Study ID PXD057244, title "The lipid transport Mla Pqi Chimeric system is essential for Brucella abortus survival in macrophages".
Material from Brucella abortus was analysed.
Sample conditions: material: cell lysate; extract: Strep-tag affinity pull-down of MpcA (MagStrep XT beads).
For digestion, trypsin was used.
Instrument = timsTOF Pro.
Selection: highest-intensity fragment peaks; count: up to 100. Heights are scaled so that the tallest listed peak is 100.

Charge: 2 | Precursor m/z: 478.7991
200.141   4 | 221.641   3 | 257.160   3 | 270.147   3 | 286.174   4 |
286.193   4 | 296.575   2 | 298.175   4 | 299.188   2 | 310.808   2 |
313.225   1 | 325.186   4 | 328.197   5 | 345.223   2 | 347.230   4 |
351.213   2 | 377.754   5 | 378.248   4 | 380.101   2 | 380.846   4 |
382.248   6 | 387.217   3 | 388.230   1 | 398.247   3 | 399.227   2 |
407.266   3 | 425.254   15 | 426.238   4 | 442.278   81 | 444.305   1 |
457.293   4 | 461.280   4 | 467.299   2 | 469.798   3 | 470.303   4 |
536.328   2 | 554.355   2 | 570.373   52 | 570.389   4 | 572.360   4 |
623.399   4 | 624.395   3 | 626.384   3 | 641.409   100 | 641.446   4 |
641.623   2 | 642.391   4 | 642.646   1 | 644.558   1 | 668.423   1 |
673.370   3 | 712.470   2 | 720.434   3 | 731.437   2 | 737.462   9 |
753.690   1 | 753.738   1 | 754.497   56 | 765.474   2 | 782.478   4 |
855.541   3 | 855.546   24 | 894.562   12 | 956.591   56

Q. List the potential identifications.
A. TTIAKPAVR
Match confidence: near certain, 99%
Runners-up: n/a

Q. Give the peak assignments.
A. y3 at 345.223, y4 at 442.278, y4 2+ at 221.641, y5 at 570.373, y6 at 641.409, y7 at 754.497, y7 2+ at 377.754, y8 at 855.541, b4 at 387.217, b8 at 782.478, y2-NH3 at 257.160, y3-NH3 at 328.197, y4-NH3 at 425.254, y6-NH3 at 624.395, y7-NH3 at 737.462, b3-H2O at 298.175, precursor-H2O 2+ at 469.798, precursor at 956.591, internal-AK at 200.141, internal-TIA at 286.174, internal-IAK at 313.225

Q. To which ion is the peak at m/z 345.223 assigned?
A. The annotation at m/z 345.223 is y3, which stands for the last 3 residues (AVR), charge 1+.

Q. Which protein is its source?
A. phosphoserine transaminase (serC, Q57BJ3), residues 2 to 10.

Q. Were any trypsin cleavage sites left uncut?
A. No site was missed.

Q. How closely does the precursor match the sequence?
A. Error in ppm: +2.3 (calculated m/z 478.7980).